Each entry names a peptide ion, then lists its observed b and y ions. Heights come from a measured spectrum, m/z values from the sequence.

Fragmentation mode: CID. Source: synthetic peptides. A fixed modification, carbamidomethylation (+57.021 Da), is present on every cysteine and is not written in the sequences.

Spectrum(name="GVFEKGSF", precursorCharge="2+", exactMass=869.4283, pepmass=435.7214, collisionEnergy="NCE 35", msms={157.097: (19, "b2"), 166.086: (5, "y1"), 304.166: (6, "b3"), 310.140: (2, "y3"), 357.676: (80, "y6++"), 407.211: (4, "y7++"), 561.303: (2, "b5"), 567.277: (17, "y5"), 705.357: (8, "b7"), 714.346: (100, "y6")})

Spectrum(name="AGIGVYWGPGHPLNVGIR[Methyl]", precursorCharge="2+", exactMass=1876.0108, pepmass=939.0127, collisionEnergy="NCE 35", msms={299.171: (2, "b4"), 302.219: (1, "y2"), 359.240: (6, "y3"), 398.240: (4, "b5"), 458.309: (3, "y4"), 537.314: (7, "y10++"), 548.272: (1, "b11++"), 561.303: (5, "b6"), 565.825: (9, "y11++"), 572.352: (9, "y5"), 596.799: (1, "b12++"), 653.341: (2, "b13++"), 658.865: (20, "y12++"), 685.436: (3, "y6"), 710.362: (2, "b14++"), 740.396: (26, "y13++"), 747.382: (14, "b7"), 759.896: (2, "b15++"), 782.488: (100, "y7"), 788.407: (3, "b16++"), 789.931: (8, "y14++"), 804.404: (16, "b8"), 818.441: (18, "y15++"), 844.949: (5, "b17++"), 874.983: (15, "y16++"), 901.457: (6, "b9"), 903.494: (7, "y17++"), 919.547: (13, "y8"), 958.478: (3, "b10"), 976.569: (5, "y9"), 1073.621: (75, "y10"), 1095.537: (55, "b11"), 1130.643: (99, "y11"), 1192.590: (1, "b12"), 1305.674: (7, "b13"), 1316.722: (49, "y12"), 1419.717: (4, "b14"), 1479.786: (23, "y13"), 1518.785: (11, "b15"), 1575.807: (3, "b16"), 1578.854: (1, "y14"), 1688.891: (12, "b17")})

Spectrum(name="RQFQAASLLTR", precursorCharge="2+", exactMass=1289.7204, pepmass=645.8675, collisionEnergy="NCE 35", msms={276.167: (10, "y2"), 285.167: (6, "b2"), 316.169: (2, "b5++"), 330.706: (1, "y6++"), 351.688: (2, "b6++"), 389.251: (9, "y3"), 395.204: (5, "b7++"), 432.235: (8, "b3"), 451.746: (3, "b8++"), 502.335: (8, "y4"), 503.788: (2, "y9++"), 508.288: (4, "b9++"), 558.812: (23, "b10++"), 560.294: (18, "b4"), 567.817: (2, "y10++"), 589.367: (17, "y5"), 631.331: (34, "b5"), 660.404: (20, "y6"), 702.368: (27, "b6"), 731.441: (32, "y7"), 789.400: (41, "b7"), 859.500: (29, "y8"), 902.484: (89, "b8"), 1006.568: (76, "y9"), 1015.568: (73, "b9"), 1116.616: (59, "b10"), 1134.627: (100, "y10")})

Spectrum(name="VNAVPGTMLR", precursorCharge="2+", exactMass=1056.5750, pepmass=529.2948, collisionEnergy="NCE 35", msms={214.119: (5, "b2"), 285.156: (23, "b3"), 337.686: (2, "y6++"), 384.224: (46, "b4"), 479.761: (1, "y9++"), 520.291: (18, "y4"), 674.365: (100, "y6"), 773.434: (7, "y7"), 844.471: (10, "y8")})

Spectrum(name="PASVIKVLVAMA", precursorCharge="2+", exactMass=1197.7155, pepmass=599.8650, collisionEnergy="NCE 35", msms={221.095: (22, "y2"), 256.129: (4, "b3"), 292.133: (13, "y3"), 355.198: (17, "b4"), 391.201: (16, "y4"), 404.768: (2, "b8++"), 454.302: (4, "b9++"), 468.282: (51, "b5"), 472.304: (2, "y9++"), 489.821: (31, "b10++"), 504.285: (11, "y5"), 515.820: (4, "y10++"), 551.339: (4, "y11++"), 555.341: (100, "b11++"), 695.445: (16, "b7"), 731.448: (17, "y7"), 808.529: (46, "b8"), 844.532: (27, "y8"), 907.598: (60, "b9"), 943.601: (7, "y9"), 978.635: (71, "b10"), 1030.633: (29, "y10"), 1101.670: (3, "y11")})

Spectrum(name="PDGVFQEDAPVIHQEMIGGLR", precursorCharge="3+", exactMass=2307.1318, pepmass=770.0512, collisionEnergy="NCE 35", msms={270.108: (6, "b3"), 323.689: (8, "y6++"), 369.177: (11, "b4"), 388.210: (1, "y7++"), 402.246: (7, "y4"), 452.239: (3, "y8++"), 515.330: (5, "y5"), 516.245: (7, "b5"), 520.769: (21, "y9++"), 577.311: (8, "y10++"), 626.845: (4, "y11++"), 644.304: (6, "b6"), 646.370: (11, "y6"), 675.372: (32, "y12++"), 703.341: (10, "b13++"), 710.890: (59, "y13++"), 773.346: (1, "b7"), 775.413: (9, "y7"), 831.892: (5, "b15++"), 832.925: (18, "y15++"), 888.373: (49, "b8"), 897.412: (22, "b16++"), 903.472: (25, "y8"), 953.954: (6, "b17++"), 959.411: (6, "b9"), 970.488: (100, "y17++"), 982.465: (3, "b18++"), 1010.975: (2, "b19++"), 1020.023: (4, "y18++"), 1040.531: (23, "y9"), 1048.533: (25, "y19++"), 1056.463: (2, "b10"), 1067.517: (3, "b20++"), 1106.047: (11, "y20++"), 1153.615: (6, "y10"), 1155.532: (6, "b11"), 1252.683: (2, "y11"), 1268.616: (5, "b12"), 1349.736: (6, "y12"), 1420.773: (2, "y13")})

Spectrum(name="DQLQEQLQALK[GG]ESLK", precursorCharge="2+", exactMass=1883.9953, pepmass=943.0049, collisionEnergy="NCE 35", msms={347.229: (15, "y3"), 357.177: (14, "b3"), 476.271: (32, "y4"), 485.235: (11, "b4"), 572.340: (6, "y9++"), 614.278: (18, "b5"), 636.370: (2, "y10++"), 700.891: (11, "y11++"), 705.373: (4, "b11++"), 718.409: (80, "y5"), 742.337: (11, "b6"), 764.920: (13, "y12++"), 769.894: (2, "b12++"), 813.410: (12, "b13++"), 821.462: (48, "y13++"), 831.493: (56, "y6"), 855.421: (35, "b7"), 869.952: (10, "b14++"), 885.491: (23, "y14++"), 902.531: (100, "y7"), 983.479: (11, "b8"), 1030.589: (78, "y8"), 1054.516: (29, "b9"), 1143.673: (57, "y9"), 1167.600: (27, "b10"), 1271.732: (50, "y10"), 1400.774: (49, "y11"), 1409.738: (7, "b11"), 1528.833: (13, "y12"), 1538.781: (8, "b12"), 1625.813: (2, "b13"), 1641.917: (5, "y13"), 1738.897: (3, "b14")})

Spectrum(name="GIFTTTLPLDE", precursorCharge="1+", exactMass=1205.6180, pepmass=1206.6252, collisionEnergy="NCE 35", msms={473.224: (56, "y4"), 586.308: (31, "y5"), 621.324: (18, "b6"), 687.356: (10, "y6"), 734.408: (100, "b7"), 788.404: (6, "y7"), 831.461: (11, "b8"), 889.451: (11, "y8"), 944.545: (18, "b9"), 1036.520: (11, "y9"), 1059.572: (65, "b10"), 1149.604: (6, "y10")})

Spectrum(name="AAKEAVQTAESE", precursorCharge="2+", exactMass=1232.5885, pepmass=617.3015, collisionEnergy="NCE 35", msms={235.092: (26, "y2"), 271.176: (2, "b3"), 364.135: (9, "y3"), 400.219: (5, "b4"), 435.172: (13, "y4"), 435.738: (3, "b9++"), 471.256: (29, "b5"), 500.259: (12, "b10++"), 536.220: (49, "y5"), 543.775: (41, "b11++"), 546.264: (9, "y10++"), 570.325: (100, "b6"), 581.783: (8, "y11++"), 664.278: (64, "y6"), 698.383: (58, "b7"), 763.347: (18, "y7"), 799.431: (20, "b8"), 834.384: (4, "y8"), 870.468: (32, "b9"), 963.427: (10, "y9"), 999.511: (61, "b10"), 1086.543: (8, "b11"), 1091.521: (3, "y10")})

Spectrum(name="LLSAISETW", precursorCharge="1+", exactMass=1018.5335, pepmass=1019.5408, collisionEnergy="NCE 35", msms={306.145: (2, "y2"), 385.245: (10, "b4"), 435.187: (2, "y3"), 498.329: (25, "b5"), 522.219: (6, "y4"), 585.361: (9, "b6"), 635.304: (9, "y5"), 706.341: (8, "y6"), 714.403: (40, "b7"), 793.373: (17, "y7"), 815.451: (100, "b8"), 906.457: (2, "y8")})

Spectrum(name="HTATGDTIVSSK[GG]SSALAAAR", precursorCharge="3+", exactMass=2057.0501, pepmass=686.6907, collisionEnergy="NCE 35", msms={239.114: (10, "b2"), 246.156: (9, "y2"), 310.151: (2, "b3"), 317.193: (17, "y3"), 330.195: (8, "y7++"), 342.651: (3, "b7++"), 373.711: (1, "y8++"), 388.230: (30, "y4"), 399.193: (14, "b8++"), 411.199: (3, "b4"), 448.727: (7, "b9++"), 468.220: (4, "b5"), 492.243: (3, "b10++"), 494.780: (26, "y9++"), 501.314: (33, "y5"), 535.759: (2, "b11++"), 538.296: (39, "y10++"), 572.352: (40, "y6"), 581.812: (65, "y11++"), 583.247: (14, "b6"), 631.347: (23, "y12++"), 656.828: (12, "b12++"), 659.383: (61, "y7"), 700.344: (2, "b13++"), 738.412: (11, "y14++"), 743.860: (7, "b14++"), 746.416: (100, "y8"), 779.379: (38, "b15++"), 795.926: (3, "y15++"), 797.379: (45, "b8"), 824.437: (6, "y16++"), 835.921: (8, "b16++"), 871.439: (8, "b17++"), 874.961: (12, "y17++"), 896.447: (62, "b9"), 906.958: (9, "b18++"), 910.479: (30, "y18++"), 942.477: (10, "b19++"), 961.003: (35, "y19++"), 983.479: (18, "b10"), 988.553: (16, "y9"), 1070.511: (8, "b11"), 1075.585: (15, "y10"), 1162.617: (27, "y11"), 1261.686: (5, "y12")})

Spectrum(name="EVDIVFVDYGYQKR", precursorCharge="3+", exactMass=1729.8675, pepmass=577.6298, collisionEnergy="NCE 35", msms={326.182: (2, "y5++"), 407.714: (1, "y6++"), 465.227: (8, "y7++"), 514.762: (5, "y8++"), 588.296: (58, "y9++"), 637.830: (100, "y10++"), 694.372: (4, "y11++"), 751.886: (13, "y12++")})